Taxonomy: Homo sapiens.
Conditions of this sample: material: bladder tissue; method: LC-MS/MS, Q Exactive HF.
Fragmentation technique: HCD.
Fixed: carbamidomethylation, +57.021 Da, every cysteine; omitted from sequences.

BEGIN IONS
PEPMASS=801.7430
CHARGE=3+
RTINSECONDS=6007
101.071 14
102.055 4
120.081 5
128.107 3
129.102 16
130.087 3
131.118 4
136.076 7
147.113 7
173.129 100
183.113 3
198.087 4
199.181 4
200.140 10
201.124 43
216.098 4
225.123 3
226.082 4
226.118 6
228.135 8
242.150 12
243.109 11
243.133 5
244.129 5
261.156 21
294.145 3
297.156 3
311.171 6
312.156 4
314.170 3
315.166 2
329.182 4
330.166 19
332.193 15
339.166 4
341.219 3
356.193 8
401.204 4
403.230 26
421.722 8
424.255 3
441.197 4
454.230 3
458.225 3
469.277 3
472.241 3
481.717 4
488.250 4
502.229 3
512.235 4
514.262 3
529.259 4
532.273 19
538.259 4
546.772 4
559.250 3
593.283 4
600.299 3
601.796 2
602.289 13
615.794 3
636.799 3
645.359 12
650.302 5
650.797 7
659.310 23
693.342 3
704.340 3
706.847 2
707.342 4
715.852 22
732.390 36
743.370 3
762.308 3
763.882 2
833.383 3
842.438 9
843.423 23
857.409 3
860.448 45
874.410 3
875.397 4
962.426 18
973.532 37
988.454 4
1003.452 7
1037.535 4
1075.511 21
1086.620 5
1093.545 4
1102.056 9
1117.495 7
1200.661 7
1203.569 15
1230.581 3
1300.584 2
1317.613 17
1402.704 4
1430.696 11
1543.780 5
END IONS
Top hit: SIEMSREELQNLIQSLEAANK
Estimated confidence: secure
Mass error: -1.6 ppm
Taxon: Homo sapiens
Precursor neutral mass: 2402.207 Da
Order not fixed by the main ion series: S1-I2, M4-R6
Marked peaks:
101.071,immonium Q
102.055,immonium E
129.102,y_1-H2O
130.087,y_1-NH3
147.113,y_1
173.129,a_2
183.113,b_2-H2O
198.087,int QS-H2O
200.140,int NL-CO
201.124,b_2
216.098,int QS
225.123,int IE-H2O
228.135,int NL
242.150,int LQ
243.109,int QN
243.133,int IE
244.129,y_2-NH3
261.156,y_2
311.171,int IQS-H2O
312.156,b_3-H2O
314.170,int LEA
315.166,y_3-NH3
329.182,int IQS
330.166,b_3
332.193,y_3
341.219,int NLI
356.193,int LQN
401.204,int SLEA
403.230,y_4
421.722,y_8-H2O 2+
458.225,int QSLE
469.277,int LQNL
481.717,b_8 2+
502.229,int SREE
514.262,y_5-H2O
532.273,y_5
538.259,b_9 2+
593.283,b_10-H2O 2+
602.289,b_10 2+
645.359,y_6
650.302,b_11-H2O 2+
650.797,b_11-NH3 2+
659.310,b_11 2+
704.340,b_6
706.847,b_12-H2O 2+
707.342,b_12-NH3 2+
715.852,b_12 2+
732.390,y_7
763.882,b_13-NH3 2+
833.383,b_7
842.438,y_8-H2O
843.423,y_8-NH3
860.448,y_8
962.426,b_8
973.532,y_9
1037.535,y_18 2+
1075.511,b_9
1086.620,y_10
1093.545,y_19-NH3 2+
1102.056,y_19 2+
1200.661,y_11
1203.569,b_10
1300.584,b_11-NH3
1317.613,b_11
1402.704,a_12
1430.696,b_12
1543.780,b_13